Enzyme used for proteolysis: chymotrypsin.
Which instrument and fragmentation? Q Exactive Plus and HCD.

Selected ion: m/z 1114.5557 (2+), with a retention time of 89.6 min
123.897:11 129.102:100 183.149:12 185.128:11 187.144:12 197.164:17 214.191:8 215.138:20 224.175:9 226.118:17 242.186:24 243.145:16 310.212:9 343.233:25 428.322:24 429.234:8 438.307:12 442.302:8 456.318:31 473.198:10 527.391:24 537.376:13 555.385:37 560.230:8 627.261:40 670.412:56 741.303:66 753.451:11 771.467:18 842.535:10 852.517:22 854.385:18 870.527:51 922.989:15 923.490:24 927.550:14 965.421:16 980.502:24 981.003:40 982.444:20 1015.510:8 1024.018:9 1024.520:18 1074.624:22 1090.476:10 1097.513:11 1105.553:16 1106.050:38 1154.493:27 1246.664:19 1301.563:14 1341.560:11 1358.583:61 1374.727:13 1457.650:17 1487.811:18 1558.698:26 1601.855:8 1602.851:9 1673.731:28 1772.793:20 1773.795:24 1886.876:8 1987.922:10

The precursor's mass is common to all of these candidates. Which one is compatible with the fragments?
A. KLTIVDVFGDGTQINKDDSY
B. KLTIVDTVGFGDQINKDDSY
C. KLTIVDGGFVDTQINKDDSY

B, that is, KLTIVDTVGFGDQINKDDSY. b and y ions with a match: 19 for A, 26 for B and 19 for C.

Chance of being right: 99%
Explained peaks: 741.303 (y6), 1358.583 (y12), 670.412 (b6), 870.527 (b8), 627.261 (y5), 981.003 (b18++ isotope), 1106.050 (precursor-NH3++), 555.385 (b5), 456.318 (b4), 1673.731 (y15), 1154.493 (y10), 1558.698 (y14), 343.233 (b3), 923.490 (b17++ isotope), 428.322 (a4), 527.391 (a5), 242.186 (b2), 980.502 (b18++), 1773.795 (y16 isotope), 852.517 (b8-H2O), 1074.624 (b10), 982.444 (y8), 215.138 (int. LT), 1772.793 (y16), 1246.664 (b12), 1487.811 (b14), 1024.520 (b19++ isotope), 854.385 (y7), 1457.650 (y13), 965.421 (y8-NH3), 243.145 (int. NK), 1105.553 (precursor-H2O++), 922.989 (b17++), 927.550 (b9), 1301.563 (y11), 537.376 (b5-H2O), 1374.727 (b13), 438.307 (b4-H2O), 187.144 (int. LT-CO), 753.451 (b7-H2O), 1341.560 (y12-NH3), 473.198 (int. NKDD), 842.535 (a8), 224.175 (b2-H2O), 1024.018 (b19++), 1602.851 (b15 isotope), 214.191 (a2), 1015.510 (b19-NH3++), 1601.855 (b15), 429.234 (int. TIVD)